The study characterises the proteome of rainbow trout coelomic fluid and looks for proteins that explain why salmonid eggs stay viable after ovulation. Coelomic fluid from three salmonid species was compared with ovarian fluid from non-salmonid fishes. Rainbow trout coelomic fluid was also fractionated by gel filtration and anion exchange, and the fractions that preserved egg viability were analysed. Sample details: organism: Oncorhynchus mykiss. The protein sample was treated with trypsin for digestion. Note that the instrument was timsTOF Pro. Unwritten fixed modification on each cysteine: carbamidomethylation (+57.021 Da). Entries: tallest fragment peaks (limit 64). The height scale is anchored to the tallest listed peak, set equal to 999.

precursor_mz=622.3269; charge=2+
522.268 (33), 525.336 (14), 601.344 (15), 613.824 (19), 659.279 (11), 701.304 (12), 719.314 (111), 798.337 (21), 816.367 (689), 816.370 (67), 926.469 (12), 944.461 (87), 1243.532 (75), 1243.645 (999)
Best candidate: SLVKPPSAECR
Confidence: probable
Also possible: nothing close
Elemental formula: C52H90N16O17S | Calculated mass: 1242.6391 Da | Mass error: +0.2 ppm | Explained intensity: 90% | Precursor neutral mass: 1242.639 Da | Order taken from the database: S1-L2, P6-R11
Fragment annotation:
m/z 719.314: y6
m/z 816.367: y7
m/z 944.461: y8
m/z 522.268: y9++
m/z 525.336: b5
m/z 701.304: y6-H2O
m/z 1243.645: precursor